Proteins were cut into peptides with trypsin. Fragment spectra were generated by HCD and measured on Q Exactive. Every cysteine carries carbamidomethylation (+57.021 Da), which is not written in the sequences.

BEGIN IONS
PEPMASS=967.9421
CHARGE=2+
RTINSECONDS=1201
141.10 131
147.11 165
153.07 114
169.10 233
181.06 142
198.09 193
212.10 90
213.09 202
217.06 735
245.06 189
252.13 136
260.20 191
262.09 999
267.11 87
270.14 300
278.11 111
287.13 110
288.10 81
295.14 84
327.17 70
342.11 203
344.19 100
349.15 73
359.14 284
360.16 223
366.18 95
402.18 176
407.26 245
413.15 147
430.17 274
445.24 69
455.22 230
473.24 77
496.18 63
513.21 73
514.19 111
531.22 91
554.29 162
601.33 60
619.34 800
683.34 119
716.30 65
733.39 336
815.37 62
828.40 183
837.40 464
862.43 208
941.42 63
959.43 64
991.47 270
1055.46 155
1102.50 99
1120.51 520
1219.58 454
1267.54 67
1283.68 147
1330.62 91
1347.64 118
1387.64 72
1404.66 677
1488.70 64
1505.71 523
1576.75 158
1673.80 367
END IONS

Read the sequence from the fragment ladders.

Charge 2+ and m/z 967.9421 put the neutral mass of the precursor at 1933.870 Da.

The y series goes from the C-terminus, and its starting value is water plus a proton (19.018):
y1 147.11: +128.09 = K
y2 260.20: +113.09 = L/I
y3 407.26: +147.06 = F
y5 619.34: +212.08 = a gap (could be D + P, in either order)
y6 733.39: +114.05 = N
y7 862.43: +129.04 = E
y8 991.47: +129.04 = E
y9 1120.51: +129.04 = E
y10 1219.58: +99.07 = V
y11 1347.64: +128.06 = Q
y12 1404.66: +57.02 = G
y13 1505.71: +101.05 = T
y14 1576.75: +71.04 = A
y15 1673.80: +97.05 = P
Gap between the last y ion and the whole peptide (MH+): 261.08 = a gap (could be C(+57.02) + T, or M(+15.99) + N, in either order)

From a start of one proton (1.007), the b ions read from the N-terminal end:
b2 262.09: +261.08 = a gap (could be C(+57.02) + T, or M(+15.99) + N, in either order)
b3 359.14: +97.05 = P
b4 430.17: +71.03 = A
b5 531.22: +101.05 = T
b7 716.30: +185.08 = a gap (could be A + N, or G + Q, in either order)
b8 815.37: +99.07 = V

That gives <261.08>PATGQVEEEN<212.08>FLK; these steps do not settle the rest. L is written for L/I.

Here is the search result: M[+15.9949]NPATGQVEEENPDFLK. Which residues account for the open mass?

M[+15.9949]N accounts for the 261.08 gap (calc. 261.078).
PD accounts for the 212.08 gap (calc. 212.080).
Whole peptide: calculated 1933.873 Da, measured 1933.870.

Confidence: very high, 98%
Explained peaks: 141.10 is int(PA-CO), 147.11 is y1, 169.10 is int(PA), 198.09 is b2-CH4SO, 212.10 is int(NP), 213.09 is int(PD), 245.06 is b2-NH3, 252.13 is int(PAT-H2O), 260.20 is y2, 262.09 is b2, 270.14 is int(PAT), 287.13 is int(TGQ), 295.14 is b3-CH4SO, 327.17 is int(PATG), 342.11 is b3-NH3, 359.14 is b3, 360.16 is int(PDF), 366.18 is b4-CH4SO, 402.18 is a4, 407.26 is y3, 413.15 is b4-NH3, 430.17 is b4, 455.22 is int(PATGQ), 473.24 is int(PDFL), 513.21 is b5-H2O, 514.19 is b5-NH3, 531.22 is b5, 554.29 is int(PATGQV), 601.33 is y5-H2O, 619.34 is y5, 716.30 is b7, 733.39 is y6, 815.37 is b8, 828.40 is y15-H2O++, 837.40 is y15++, 862.43 is y7, 959.43 is parent-NH3++, 991.47 is y8, 1102.50 is y9-H2O, 1120.51 is y9, 1219.58 is y10, 1330.62 is y11-NH3, 1347.64 is y11, 1387.64 is y12-NH3, 1404.66 is y12, 1505.71 is y13, 1576.75 is y14, 1673.80 is y15